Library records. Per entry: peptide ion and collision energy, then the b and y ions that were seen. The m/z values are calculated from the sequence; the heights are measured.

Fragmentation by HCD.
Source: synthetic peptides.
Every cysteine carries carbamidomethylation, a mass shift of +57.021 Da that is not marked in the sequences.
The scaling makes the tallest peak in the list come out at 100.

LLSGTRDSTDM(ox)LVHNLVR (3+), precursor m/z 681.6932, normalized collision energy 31
175.1190;36%[y1] 227.1754;33%[b2] 274.1874;5%[y2] 314.2074;3%[b3] 319.6903;46%[y5^2+] 369.2245;16%[y6^2+] 387.2714;9%[y3] 425.7665;2%[y7^2+]
499.2842;9%[y8^2+] 501.3144;39%[y4] 523.7593;8%[b10^2+] 556.7977;5%[y9^2+] 597.2770;16%[b11^2+] 638.3733;100%[y5] 650.8375;4%[y11^2+] 653.8190;2%[b12^2+]
703.3532;3%[b13^2+] 737.4417;38%[y6] 743.4046;3%[b7] 771.8827;3%[b14^2+] 786.4016;2%[y13^2+] 828.9041;6%[b15^2+] 830.4366;3%[b8] 836.9254;4%[y14^2+]
850.5258;9%[y7] 865.4362;6%[y15^2+] 885.4462;5%[b16^2+] 908.9521;66%[y16^2+] 934.9803;3%[b17^2+] 965.4942;14%[y17^2+] 1046.5112;33%[b10] 1193.5466;12%[b11]
1306.6307;7%[b12] 1405.6991;7%[b13]

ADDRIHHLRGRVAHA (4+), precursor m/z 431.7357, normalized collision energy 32
187.0713;8%[b2] 227.1139;7%[y2] 302.0983;2%[b3] 339.5335;8%[y9^3+] 354.6748;5%[b6^2+] 385.2198;92%[y10^3+] 423.2043;5%[b7^2+] 440.2672;13%[y8^2+]
443.2412;9%[b11^3+] 458.1994;12%[b4] 474.9482;29%[y12^3+] 476.2640;3%[b12^3+] 499.9430;7%[b13^3+] 508.7967;42%[y9^2+] 513.2905;60%[y13^3+] 545.6293;35%[b14^3+]
551.6329;100%[y14^3+] 571.2834;6%[b5] 577.3261;16%[y10^2+] 633.8682;9%[y11^2+] 708.3423;12%[b6] 749.4109;5%[b13^2+]

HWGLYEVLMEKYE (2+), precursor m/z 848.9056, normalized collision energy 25
148.0604;3%[y1] 311.1237;34%[y2] 324.1455;100%[b2] 381.1670;7%[b3] 439.2187;39%[y3] 443.2163;5%[b7^2+] 494.2510;20%[b4] 499.7584;10%[b8^2+]
565.2786;3%[b9^2+] 568.2613;21%[y4] 602.2838;2%[y9^2+] 629.7999;4%[b10^2+] 657.3143;14%[b5] 693.8474;3%[b11^2+] 699.3018;22%[y5] 775.3790;53%[b12^2+]
780.3762;6%[y12^2+] 786.3569;20%[b6] 812.3859;18%[y6] 885.4254;42%[b7] 911.4543;9%[y7] 998.5094;54%[b8] 1040.4968;7%[y8] 1129.5499;38%[b9]
1203.5602;12%[y9] 1258.5925;60%[b10] 1316.6443;3%[y10] 1373.6658;42%[y11] 1386.6875;15%[b11] 1559.7450;14%[y12]

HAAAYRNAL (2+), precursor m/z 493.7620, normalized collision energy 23
209.1033;65%[b2] 280.1404;16%[b3] 428.2146;18%[b8^2+] 707.3835;22%[y6] 778.4206;100%[y7] 849.4577;57%[y8]

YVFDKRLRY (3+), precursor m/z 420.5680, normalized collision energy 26
182.0812;1%[y1] 263.1390;8%[b2] 304.1874;1%[y4^2+] 368.2348;42%[y5^2+] 410.2074;1%[b3] 425.7483;3%[y6^2+] 451.2664;1%[y3] 499.2825;100%[y7^2+]
525.2344;2%[b4] 539.8115;1%[b8^2+] 548.8167;48%[y8^2+] 607.3674;1%[y4]

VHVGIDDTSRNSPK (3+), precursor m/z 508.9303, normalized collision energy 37
147.1128;21%[y1] 237.1346;100%[b2] 244.1656;40%[y2] 331.1976;6%[y3] 336.2030;18%[b3] 393.2245;3%[b4] 395.2143;21%[y7^2+] 452.7278;15%[y8^2+]
510.2412;9%[y9^2+] 566.7833;10%[y10^2+] 595.2940;42%[y11^2+] 601.3416;3%[y5] 641.3127;3%[b12^2+] 644.8282;38%[y12^2+] 688.3737;7%[y6] 713.3577;3%[y13^2+]
789.4213;13%[y7] 904.4483;11%[y8] 1019.4752;29%[y9] 1189.5808;8%[y11]

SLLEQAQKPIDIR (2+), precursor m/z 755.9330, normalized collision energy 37
175.1190;13%[y1] 201.1234;31%[b2] 288.2030;100%[y2] 314.2074;11%[b3] 403.2299;3%[y3] 443.2500;5%[b4] 470.7823;1%[y8^2+] 516.3140;1%[y4]
534.8116;1%[y9^2+] 571.3086;2%[b5] 599.3329;2%[y10^2+] 613.3668;31%[y5] 642.3457;3%[b6] 655.8750;2%[y11^2+] 741.4617;11%[y6] 770.4043;1%[b7]
869.5203;9%[y7] 898.4993;1%[b8] 940.5574;17%[y8] 995.5520;1%[b9] 1068.6160;9%[y9] 1197.6586;9%[y10] 1223.6631;1%[b11] 1310.7427;3%[y11]

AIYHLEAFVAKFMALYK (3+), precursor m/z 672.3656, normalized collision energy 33
147.1128;73%[y1] 185.1284;100%[b2] 310.1761;70%[y2] 485.2507;15%[b4] 494.2973;21%[y4] 609.3412;14%[y10^2+] 625.3378;15%[y5] 644.8597;16%[y11^2+]
727.3774;42%[b6] 772.4062;94%[y6] 798.4145;77%[b7] 834.4525;70%[y14^2+] 900.5012;21%[y7] 915.9842;19%[y15^2+] 945.4828;82%[b8] 971.5383;68%[y8]
972.5262;22%[y16^2+] 1044.5513;53%[b9] 1115.5884;21%[b10]

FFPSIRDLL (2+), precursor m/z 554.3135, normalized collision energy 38
132.1019;5%[y1] 245.1860;1%[y2] 295.1441;3%[b2] 315.2027;1%[y5^2+] 407.2451;19%[y7^2+] 516.3140;6%[y4] 629.3981;13%[y5] 716.4301;60%[y6]
813.4828;100%[y7] 863.4410;1%[b7] 960.5513;1%[y8]

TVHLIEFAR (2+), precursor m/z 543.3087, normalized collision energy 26
175.1190;2%[y1] 201.1234;3%[b2] 246.1561;1%[y2] 338.1823;18%[b3] 393.2245;3%[y3] 443.2507;100%[y7^2+] 451.2664;9%[b4] 492.7849;3%[y8^2+]
522.2671;8%[y4] 564.3504;3%[b5] 635.3511;22%[y5] 693.3930;2%[b6] 748.4352;25%[y6] 840.4614;1%[b7] 885.4941;15%[y7] 911.4985;1%[b8]

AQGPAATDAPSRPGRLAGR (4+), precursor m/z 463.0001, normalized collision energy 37
175.1190;13%[y1] 200.1030;39%[b2] 232.1404;2%[y2] 257.1244;9%[b3] 303.1775;4%[y3] 356.2125;8%[y10^3+] 363.7221;10%[y7^2+] 379.8915;100%[y11^3+]
416.2616;9%[y4] 418.2338;5%[y12^3+] 451.9164;19%[y13^3+] 475.5954;35%[y14^3+] 485.2887;2%[y9^2+] 499.2744;31%[y15^3+] 531.6254;24%[y16^3+] 533.8151;25%[y10^2+]
550.6325;24%[y17^3+] 569.3336;81%[y11^2+] 626.8471;15%[y12^2+] 677.3709;24%[y13^2+] 712.8895;32%[y14^2+] 726.4370;6%[y7] 748.4080;26%[y15^2+]

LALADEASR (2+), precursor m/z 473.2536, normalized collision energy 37
175.1190;67%[y1] 185.1284;85%[b2] 262.1510;10%[y2] 298.2125;8%[b3] 333.1881;26%[y3] 462.2307;55%[y4] 577.2576;56%[y5] 648.2947;100%[y6]
761.3788;72%[y7] 832.4159;39%[y8]

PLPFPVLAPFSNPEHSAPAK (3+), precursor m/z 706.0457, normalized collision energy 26
147.1128;7%[y1] 211.1441;36%[b2] 315.2027;6%[y3] 418.7167;4%[y8^2+] 455.2653;7%[b4] 473.2718;2%[y5] 475.7382;2%[y9^2+] 610.3307;2%[y6]
641.3148;20%[y12^2+] 676.8333;8%[y13^2+] 733.3754;14%[y14^2+] 782.9095;5%[y15^2+] 831.4359;100%[y16^2+] 835.5076;5%[b8] 836.4261;11%[y8] 904.9702;10%[y17^2+]
949.9936;2%[b18^2+] 953.4965;67%[y18^2+] 985.5121;2%[b19^2+] 1010.0386;2%[y19^2+] 1281.6222;19%[y12] 1352.6593;3%[y13]